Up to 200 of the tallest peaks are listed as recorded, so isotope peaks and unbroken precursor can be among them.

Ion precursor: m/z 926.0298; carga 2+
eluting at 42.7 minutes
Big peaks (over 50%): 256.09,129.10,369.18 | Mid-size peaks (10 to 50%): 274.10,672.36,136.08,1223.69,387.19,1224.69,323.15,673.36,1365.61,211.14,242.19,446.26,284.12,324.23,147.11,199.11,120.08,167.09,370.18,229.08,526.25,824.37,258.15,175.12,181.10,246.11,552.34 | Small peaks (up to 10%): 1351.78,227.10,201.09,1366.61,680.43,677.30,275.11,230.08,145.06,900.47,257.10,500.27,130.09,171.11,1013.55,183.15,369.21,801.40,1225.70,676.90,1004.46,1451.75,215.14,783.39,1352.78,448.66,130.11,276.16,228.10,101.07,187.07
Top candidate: (cam)-DTIIKPLLVEPEGLEK, probability 0.65 / D(cam)TIIKPLLVEPEGLEK, probability 0.10
The site of the modification is ambiguous.
Precursor neutral mass: 1850.045 Da
Ions assigned (first sequence): 147.11 = y1, 276.16 = y2, 446.26 = y4, 672.36 = y6, 801.40 = y7, 900.47 = y8, 1013.55 = y9, 1223.69 = y11, 1351.78 = y12, 274.10 = b2, 387.19 = b3, 500.27 = b4, 129.10 = y1-H2O, 130.09 = y1-NH3, 258.15 = y2-H2O, 783.39 = y7-H2O, 256.09 = b2-H2O, 369.18 = b3-H2O, 145.06 = a1, 246.11 = a2, 171.11 = int GL, 183.15 = int PL-CO, 187.07 = int EG, 199.11 = int EP-CO, 211.14 = int PL, 215.14 = int TI, 227.10 = int EP, 242.19 = int IK, 284.12 = int PEG, 324.23 = int PLL, 526.25 = int PEGLE, 552.34 = int PLLVE, 130.11 = y1-H2O iso1, 257.10 = b2-H2O iso1, 275.11 = b2 iso1, 370.18 = b3-H2O iso1, 673.36 = y6 iso1, 1224.69 = y11 iso1, 1225.70 = y11 iso2, 1352.78 = y12 iso1

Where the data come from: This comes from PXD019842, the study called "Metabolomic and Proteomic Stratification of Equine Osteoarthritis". Source organism: Equus caballus. Sample conditions: material: synovial fluid; extract: native (no depletion). Protease used: trypsin. The measurements were made on Q Exactive.